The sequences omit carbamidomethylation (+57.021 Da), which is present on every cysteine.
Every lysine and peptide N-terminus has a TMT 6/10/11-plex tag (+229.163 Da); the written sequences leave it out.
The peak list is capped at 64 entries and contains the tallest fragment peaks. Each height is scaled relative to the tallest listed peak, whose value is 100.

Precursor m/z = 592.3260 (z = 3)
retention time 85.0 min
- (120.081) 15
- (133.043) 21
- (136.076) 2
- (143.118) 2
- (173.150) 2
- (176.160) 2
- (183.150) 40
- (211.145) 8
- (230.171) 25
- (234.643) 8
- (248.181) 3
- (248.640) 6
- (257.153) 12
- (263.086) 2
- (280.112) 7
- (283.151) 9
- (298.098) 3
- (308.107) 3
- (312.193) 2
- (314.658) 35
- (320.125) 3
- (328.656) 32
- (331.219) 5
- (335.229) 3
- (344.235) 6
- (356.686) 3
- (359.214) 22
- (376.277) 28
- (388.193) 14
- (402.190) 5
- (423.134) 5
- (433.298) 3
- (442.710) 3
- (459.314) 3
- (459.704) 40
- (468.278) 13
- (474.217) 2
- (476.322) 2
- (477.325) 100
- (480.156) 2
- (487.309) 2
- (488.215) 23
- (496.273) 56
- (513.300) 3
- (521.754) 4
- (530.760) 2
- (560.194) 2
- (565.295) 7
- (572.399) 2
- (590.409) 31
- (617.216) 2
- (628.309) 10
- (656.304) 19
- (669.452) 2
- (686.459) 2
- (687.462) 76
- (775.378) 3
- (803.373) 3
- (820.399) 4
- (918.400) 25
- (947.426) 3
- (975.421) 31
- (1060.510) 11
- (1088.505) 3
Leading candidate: EHCFDGIPITK (high, 99%)
From protein: Coronin-2B (Coro2b, Q8BH44)
Location: 28-38
Protein's organism: Mus musculus
Observed mass: 1773.956 Da
Interpreted peaks: 477.325 y2 | 687.462 y4 | 496.273 b2 | 459.704 b5(2+) | 183.150 int IP-CO | 328.656 b3(2+) | 975.421 b6 | 590.409 y3 | 376.277 y1 | 918.400 b5 | 230.171 tag ion | 488.215 b6(2+) | 359.214 b1 | 133.043 immonium C(cam) | 656.304 b3 | 120.081 immonium F | 468.278 a2 | 1060.510 a7 | 628.309 a3 | 211.145 int IP | 280.112 int CF-CO | 248.640 b2(2+) | 344.235 y4(2+) | 331.219 a1 | 402.190 b4(2+) | 423.134 int CFD | 775.378 a4 | 803.373 b4 | 335.229 y4-H2O(2+) | 1088.505 b7 | 308.107 int CF | 947.426 a6 | 320.125 int FDG | 459.314 y2-H2O | 298.098 int HC | 572.399 y3-H2O | 669.452 y4-H2O | 480.156 int CFDG | 560.194 int HCFD | 312.193 int PIT

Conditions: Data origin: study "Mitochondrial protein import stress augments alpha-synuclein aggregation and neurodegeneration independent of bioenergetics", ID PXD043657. Species: Mus musculus. Experimental condition: material: spinal cord, Triton X-100 insoluble fraction; extract: 0.5% Triton X-100 insoluble fraction. The peptides come from proteins digested with trypsin. Note that the instrument was Orbitrap Fusion Lumos.